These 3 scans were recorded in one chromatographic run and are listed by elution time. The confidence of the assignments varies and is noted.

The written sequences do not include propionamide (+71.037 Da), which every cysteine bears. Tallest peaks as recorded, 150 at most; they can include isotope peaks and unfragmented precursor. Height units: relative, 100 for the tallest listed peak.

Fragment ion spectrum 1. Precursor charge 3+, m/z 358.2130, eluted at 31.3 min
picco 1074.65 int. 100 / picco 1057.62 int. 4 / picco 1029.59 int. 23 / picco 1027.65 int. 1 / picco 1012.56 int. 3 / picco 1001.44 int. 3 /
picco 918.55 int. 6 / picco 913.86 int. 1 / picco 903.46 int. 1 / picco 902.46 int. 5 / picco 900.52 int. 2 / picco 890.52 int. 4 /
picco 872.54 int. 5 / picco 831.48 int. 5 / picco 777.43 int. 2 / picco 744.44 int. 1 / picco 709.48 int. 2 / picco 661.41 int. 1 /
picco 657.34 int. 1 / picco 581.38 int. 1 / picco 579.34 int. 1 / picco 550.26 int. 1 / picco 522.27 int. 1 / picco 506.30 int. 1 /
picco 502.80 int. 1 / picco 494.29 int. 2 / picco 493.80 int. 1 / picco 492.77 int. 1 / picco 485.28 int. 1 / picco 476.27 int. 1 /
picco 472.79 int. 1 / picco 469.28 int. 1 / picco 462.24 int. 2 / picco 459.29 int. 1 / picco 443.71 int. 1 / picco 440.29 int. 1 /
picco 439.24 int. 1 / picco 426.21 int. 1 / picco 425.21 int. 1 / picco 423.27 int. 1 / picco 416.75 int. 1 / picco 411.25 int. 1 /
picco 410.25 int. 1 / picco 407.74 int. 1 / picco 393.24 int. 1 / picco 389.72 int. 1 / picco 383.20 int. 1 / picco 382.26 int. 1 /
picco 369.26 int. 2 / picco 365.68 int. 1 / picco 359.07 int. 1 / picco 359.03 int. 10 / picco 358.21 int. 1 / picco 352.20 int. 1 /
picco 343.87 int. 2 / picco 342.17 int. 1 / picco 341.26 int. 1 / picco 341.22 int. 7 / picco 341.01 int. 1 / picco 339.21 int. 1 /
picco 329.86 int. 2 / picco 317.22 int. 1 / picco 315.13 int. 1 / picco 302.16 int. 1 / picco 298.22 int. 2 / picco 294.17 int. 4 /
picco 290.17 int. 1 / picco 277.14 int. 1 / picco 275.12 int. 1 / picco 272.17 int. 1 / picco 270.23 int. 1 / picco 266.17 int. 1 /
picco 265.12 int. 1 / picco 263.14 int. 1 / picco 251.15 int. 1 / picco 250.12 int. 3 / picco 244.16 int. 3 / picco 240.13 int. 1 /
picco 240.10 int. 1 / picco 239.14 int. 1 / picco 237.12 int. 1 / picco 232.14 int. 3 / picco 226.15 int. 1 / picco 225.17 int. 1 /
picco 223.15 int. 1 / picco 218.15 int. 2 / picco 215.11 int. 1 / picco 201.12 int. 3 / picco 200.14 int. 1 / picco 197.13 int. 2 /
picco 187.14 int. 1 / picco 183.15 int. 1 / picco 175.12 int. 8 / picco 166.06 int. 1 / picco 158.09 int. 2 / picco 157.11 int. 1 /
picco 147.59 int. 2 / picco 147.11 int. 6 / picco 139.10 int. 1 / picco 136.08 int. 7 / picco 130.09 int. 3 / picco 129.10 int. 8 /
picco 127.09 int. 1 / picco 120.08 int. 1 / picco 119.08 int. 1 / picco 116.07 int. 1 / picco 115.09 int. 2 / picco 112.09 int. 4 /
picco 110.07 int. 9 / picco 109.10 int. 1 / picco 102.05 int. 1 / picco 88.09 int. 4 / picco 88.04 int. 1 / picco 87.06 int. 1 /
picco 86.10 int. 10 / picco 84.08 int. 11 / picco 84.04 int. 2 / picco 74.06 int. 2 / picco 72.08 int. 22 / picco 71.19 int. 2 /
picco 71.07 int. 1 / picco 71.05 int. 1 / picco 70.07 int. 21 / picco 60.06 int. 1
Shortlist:
#1 RHVTYVVAK [0.99]
Peak annotations:
| m/z | ion |
|---|---|
| 72.08 | imm(V) |
| 74.06 | y1(2+) |
| 84.08 | imm(K-NH3) |
| 110.07 | imm(H) |
| 112.09 | imm(R-NH3) |
| 129.10 | y1-H2O |
| 130.09 | y1-NH3 |
| 136.08 | imm(Y) |
| 147.11 | y1 |
| 147.59 | b2(2+) |
| 200.14 | y2-H2O |
| 201.12 | y2-NH3 |
| 218.15 | y2 |
| 266.17 | a2 |
| 277.14 | b2-NH3 |
| 294.17 | b2 |
| 317.22 | y3 |
| 393.24 | b3 |
| 476.27 | b4-H2O |
| 494.29 | b4 |
| 657.34 | b5 |

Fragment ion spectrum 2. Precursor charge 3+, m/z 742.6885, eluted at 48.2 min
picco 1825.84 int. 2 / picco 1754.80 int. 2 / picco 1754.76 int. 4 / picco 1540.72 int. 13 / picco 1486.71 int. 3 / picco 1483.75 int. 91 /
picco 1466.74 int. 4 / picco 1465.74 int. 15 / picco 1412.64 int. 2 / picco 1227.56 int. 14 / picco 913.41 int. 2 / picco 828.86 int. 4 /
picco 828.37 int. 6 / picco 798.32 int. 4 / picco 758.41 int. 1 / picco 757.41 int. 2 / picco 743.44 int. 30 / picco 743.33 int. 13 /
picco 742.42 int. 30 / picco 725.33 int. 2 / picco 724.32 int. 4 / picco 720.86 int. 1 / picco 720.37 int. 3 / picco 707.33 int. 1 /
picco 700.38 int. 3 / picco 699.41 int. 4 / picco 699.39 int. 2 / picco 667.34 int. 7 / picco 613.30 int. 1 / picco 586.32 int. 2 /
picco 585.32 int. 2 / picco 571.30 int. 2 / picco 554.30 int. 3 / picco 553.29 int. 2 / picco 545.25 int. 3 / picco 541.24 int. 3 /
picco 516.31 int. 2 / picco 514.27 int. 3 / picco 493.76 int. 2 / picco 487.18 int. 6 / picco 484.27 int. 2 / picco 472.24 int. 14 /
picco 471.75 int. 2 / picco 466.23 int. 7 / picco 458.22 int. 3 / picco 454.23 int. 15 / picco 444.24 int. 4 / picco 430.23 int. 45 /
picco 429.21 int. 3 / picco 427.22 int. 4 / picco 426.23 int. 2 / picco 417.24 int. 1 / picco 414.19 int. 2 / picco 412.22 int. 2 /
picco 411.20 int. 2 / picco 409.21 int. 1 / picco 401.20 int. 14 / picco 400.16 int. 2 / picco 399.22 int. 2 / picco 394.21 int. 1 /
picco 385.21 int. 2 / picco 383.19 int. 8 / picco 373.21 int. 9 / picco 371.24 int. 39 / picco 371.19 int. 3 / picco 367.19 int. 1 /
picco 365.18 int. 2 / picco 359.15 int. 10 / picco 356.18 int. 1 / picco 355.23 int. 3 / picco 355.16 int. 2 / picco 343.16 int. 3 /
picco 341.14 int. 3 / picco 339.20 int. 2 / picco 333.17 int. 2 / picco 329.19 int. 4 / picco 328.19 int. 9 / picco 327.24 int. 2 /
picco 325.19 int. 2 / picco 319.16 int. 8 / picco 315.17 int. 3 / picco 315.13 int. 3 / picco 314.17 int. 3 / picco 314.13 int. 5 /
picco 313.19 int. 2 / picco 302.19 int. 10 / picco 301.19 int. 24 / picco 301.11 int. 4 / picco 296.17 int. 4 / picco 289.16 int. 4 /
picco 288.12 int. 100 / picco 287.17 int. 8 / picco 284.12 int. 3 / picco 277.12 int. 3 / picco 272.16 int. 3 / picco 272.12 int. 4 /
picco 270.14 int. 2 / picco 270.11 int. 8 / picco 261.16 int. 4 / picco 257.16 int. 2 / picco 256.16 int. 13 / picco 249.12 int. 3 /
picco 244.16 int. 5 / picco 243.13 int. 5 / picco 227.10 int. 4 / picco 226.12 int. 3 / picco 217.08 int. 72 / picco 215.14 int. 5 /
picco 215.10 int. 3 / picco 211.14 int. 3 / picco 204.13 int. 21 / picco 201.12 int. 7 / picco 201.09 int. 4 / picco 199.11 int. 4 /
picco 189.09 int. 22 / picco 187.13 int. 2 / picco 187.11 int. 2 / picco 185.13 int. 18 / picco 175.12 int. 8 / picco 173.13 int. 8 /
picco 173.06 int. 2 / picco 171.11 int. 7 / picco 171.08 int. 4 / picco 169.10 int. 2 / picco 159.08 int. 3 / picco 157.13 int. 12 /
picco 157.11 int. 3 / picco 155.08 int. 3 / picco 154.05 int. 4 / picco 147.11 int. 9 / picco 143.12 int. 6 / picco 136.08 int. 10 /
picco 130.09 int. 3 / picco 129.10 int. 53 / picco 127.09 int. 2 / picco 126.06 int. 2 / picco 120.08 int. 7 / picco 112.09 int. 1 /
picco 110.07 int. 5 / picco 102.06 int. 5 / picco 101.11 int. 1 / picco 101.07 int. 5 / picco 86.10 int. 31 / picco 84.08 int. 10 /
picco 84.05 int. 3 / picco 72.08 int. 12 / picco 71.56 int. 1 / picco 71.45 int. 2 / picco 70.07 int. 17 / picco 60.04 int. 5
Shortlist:
#1 SEALAVDGAGKPGAEEAQDPEGK [0.99]
Peak annotations:
| m/z | ion |
|---|---|
| 60.04 | a1 |
| 70.07 | imm(P) |
| 72.08 | imm(V) |
| 84.05 | imm(E-H2O) |
| 84.08 | imm(K-NH3) |
| 86.10 | imm(L/I) |
| 101.07 | imm(Q) |
| 101.11 | imm(K) |
| 102.06 | imm(E) |
| 127.09 | int(PG-CO) |
| 129.10 | y1-H2O |
| 130.09 | y1-NH3 |
| 143.12 | int(AV-CO) |
| 147.11 | y1 |
| 155.08 | int(PG) |
| 157.13 | int(AL-CO) |
| 171.11 | int(AV) |
| 173.06 | int(DG) |
| 185.13 | int(AL) |
| 187.11 | y2-NH3 |
| 189.09 | a2 |
| 199.11 | int(PE-CO) |
| 201.09 | int(EA) |
| 204.13 | y2 |
| 215.10 | int(VD) |
| 217.08 | b2 |
| 226.12 | int(PGA) |
| 227.10 | int(PE) |
| 256.16 | int(ALA) |
| 257.16 | int(AGK) |
| 270.11 | b3-H2O |
| 272.12 | int(VDG) |
| 284.12 | int(PEG) |
| 288.12 | b3 |
| 301.11 | int(DGAG) |
| 315.13 | int(AQD) |
| 315.17 | y3-H2O |
| 333.17 | y3 |
| 341.14 | int(QDP) |
| 343.16 | int(AVDG) |
| 355.16 | int(PGAE) |
| 355.23 | int(ALAV) |
| 373.21 | a4 |
| 383.19 | b4-H2O |
| 385.21 | int(EALA) |
| 399.22 | int(LAVD) |
| 401.20 | b4 |
| 412.22 | y4-H2O |
| 430.23 | y4 |
| 444.24 | a5 |
| 454.23 | b5-H2O |
| 472.24 | b5 |
| 545.25 | y5 |
| 553.29 | b6-H2O |
| 828.37 | y17(2+) |
| 1540.72 | y16 |
| 1754.80 | y18 |
| 1825.84 | y19 |

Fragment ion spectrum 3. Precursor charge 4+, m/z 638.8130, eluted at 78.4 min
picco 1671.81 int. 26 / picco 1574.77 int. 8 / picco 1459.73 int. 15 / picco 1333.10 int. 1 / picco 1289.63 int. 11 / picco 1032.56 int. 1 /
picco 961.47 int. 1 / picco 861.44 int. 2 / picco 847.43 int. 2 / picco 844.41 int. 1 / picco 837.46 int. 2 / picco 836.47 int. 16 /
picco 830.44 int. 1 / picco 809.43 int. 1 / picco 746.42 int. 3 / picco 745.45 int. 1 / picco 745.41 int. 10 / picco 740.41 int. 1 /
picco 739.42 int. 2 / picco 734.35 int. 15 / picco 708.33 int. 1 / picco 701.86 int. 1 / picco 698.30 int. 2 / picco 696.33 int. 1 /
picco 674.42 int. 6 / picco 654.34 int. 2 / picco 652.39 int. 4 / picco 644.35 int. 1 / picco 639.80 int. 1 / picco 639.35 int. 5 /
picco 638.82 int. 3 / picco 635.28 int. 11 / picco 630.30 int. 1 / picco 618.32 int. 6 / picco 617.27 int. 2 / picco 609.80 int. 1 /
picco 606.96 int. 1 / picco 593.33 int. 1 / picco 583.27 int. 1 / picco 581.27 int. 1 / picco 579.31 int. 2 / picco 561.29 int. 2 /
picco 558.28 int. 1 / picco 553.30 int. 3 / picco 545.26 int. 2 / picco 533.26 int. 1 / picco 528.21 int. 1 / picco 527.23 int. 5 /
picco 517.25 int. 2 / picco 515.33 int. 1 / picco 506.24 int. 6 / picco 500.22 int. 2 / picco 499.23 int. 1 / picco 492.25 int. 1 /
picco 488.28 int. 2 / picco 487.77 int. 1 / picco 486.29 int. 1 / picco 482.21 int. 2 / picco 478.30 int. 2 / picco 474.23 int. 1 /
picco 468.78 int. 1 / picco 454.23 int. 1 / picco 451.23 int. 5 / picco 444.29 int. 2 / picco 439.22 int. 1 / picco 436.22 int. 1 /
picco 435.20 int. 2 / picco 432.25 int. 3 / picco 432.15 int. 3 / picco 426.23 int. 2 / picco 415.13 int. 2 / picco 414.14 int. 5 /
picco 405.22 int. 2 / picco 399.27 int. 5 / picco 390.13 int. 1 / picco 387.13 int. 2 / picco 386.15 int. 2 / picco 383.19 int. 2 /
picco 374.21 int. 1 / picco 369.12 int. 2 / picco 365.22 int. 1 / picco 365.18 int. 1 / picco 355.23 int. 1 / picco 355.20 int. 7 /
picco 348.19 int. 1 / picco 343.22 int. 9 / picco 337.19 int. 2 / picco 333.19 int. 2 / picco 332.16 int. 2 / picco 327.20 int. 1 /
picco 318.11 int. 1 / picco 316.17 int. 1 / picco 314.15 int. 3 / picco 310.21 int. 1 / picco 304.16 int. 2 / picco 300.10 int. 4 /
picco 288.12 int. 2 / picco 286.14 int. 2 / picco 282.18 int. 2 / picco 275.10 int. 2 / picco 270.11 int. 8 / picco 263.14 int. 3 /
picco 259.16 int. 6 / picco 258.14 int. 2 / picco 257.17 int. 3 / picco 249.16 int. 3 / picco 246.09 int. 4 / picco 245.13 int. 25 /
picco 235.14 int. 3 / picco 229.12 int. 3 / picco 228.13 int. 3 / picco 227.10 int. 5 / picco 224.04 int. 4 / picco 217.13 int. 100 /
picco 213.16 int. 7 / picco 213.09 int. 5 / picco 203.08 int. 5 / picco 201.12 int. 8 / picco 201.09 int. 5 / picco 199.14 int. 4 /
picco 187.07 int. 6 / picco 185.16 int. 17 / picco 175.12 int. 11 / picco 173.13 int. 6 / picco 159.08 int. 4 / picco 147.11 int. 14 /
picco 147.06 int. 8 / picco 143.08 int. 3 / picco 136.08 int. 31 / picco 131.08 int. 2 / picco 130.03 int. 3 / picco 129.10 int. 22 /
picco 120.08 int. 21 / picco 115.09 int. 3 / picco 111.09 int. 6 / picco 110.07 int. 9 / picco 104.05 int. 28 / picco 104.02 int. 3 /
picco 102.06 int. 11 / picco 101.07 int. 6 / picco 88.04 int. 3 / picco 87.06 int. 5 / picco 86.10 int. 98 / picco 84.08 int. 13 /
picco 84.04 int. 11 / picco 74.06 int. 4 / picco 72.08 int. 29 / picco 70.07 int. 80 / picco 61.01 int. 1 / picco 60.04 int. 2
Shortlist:
#1 KSVDDYQECYLAMVPSHAVVAR [0.60]
Peak annotations:
| m/z | ion |
|---|---|
| 60.04 | imm(S) |
| 70.07 | imm(P) |
| 72.08 | imm(V) |
| 84.04 | imm(E-H2O) |
| 84.08 | imm(K-NH3) |
| 86.10 | imm(L/I) |
| 88.04 | imm(D) |
| 101.07 | imm(Q) |
| 102.06 | imm(E) |
| 104.05 | imm(M) |
| 110.07 | imm(H) |
| 136.08 | imm(Y) |
| 175.12 | y1 |
| 316.17 | int(LAM) |
| 348.19 | int(YLA) |
| 444.29 | y4 |
| 492.25 | int(PSHAV) |
| 515.33 | y5 |
| 545.26 | b5 |
| 652.39 | y6 |
| 708.33 | b6 |
| 739.42 | y7 |
| 836.47 | y8 |
Another precursor seems to contribute: EGMNIVEAMER [z=2] - b2 187.07, y2 304.16, b3 318.11, b4 432.15, y3 435.20, y4 506.24, y5 635.28, y6 734.35, y7 847.43

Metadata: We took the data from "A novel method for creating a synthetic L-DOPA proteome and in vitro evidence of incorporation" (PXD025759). The sample was sourced from Homo sapiens. Experimental condition: strain: SH-SY5Y; material: cell lysate tryptic digest (pooled, untreated cells); treatment: none (unconverted control digest); dose: none. Peptides were produced with trypsin as the protease. Instrument: Q Exactive.